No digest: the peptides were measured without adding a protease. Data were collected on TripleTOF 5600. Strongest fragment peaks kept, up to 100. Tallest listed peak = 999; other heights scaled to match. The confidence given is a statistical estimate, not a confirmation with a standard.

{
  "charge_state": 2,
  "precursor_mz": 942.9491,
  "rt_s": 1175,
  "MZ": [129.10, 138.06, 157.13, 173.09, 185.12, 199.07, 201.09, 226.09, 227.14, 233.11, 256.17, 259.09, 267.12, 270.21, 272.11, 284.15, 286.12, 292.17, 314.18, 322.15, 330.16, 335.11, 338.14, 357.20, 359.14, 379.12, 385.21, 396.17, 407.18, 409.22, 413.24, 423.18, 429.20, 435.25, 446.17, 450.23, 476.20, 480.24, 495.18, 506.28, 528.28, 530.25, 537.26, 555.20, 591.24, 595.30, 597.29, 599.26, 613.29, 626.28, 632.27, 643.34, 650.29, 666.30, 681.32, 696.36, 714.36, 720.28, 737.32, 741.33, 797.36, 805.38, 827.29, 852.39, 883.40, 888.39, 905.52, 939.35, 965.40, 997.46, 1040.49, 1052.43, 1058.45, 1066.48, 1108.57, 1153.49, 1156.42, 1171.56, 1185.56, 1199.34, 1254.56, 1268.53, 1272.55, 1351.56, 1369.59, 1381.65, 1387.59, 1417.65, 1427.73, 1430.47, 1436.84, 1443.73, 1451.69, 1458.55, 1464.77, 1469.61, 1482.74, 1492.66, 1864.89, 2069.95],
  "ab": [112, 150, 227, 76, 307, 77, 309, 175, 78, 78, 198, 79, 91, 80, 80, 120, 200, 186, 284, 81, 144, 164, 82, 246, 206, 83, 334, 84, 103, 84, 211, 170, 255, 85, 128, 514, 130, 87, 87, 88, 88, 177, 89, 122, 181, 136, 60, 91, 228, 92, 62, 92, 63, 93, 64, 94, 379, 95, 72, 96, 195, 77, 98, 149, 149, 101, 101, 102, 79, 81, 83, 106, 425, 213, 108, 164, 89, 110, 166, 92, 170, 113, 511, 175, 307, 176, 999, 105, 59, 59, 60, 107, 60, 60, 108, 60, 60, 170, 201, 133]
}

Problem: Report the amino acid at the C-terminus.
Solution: Threonine (T)

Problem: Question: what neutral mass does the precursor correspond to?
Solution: 1883.884 Da, i.e. (m/z − 1.00728) × 2.

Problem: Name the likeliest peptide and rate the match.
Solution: AIAELDTLNEDSYKDST
Reliability: 99%

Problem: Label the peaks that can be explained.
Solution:
157.13	a2
256.17	b3
330.16	internal LDT
385.21	b4
429.20	internal AELD
450.23	y4
595.30	b6-H2O
613.29	y5
696.36	b7-H2O
714.36	b7
797.36	y7-H2O
883.40	b16^2
1058.45	y9
1153.49	y10-H2O
1185.56	b11
1254.56	b12-H2O
1272.55	b12
1369.59	y12-H2O
1387.59	y12
1417.65	b13-H2O

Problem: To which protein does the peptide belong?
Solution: 14-3-3 protein eta (YWHAH, Q04917), residues 204 to 220; it is shared, with other genes numbering 2.

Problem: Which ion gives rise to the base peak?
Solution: mz=1387.59; ion=y12; description=the last 12 residues (DTLNEDSYKDST), charge 1+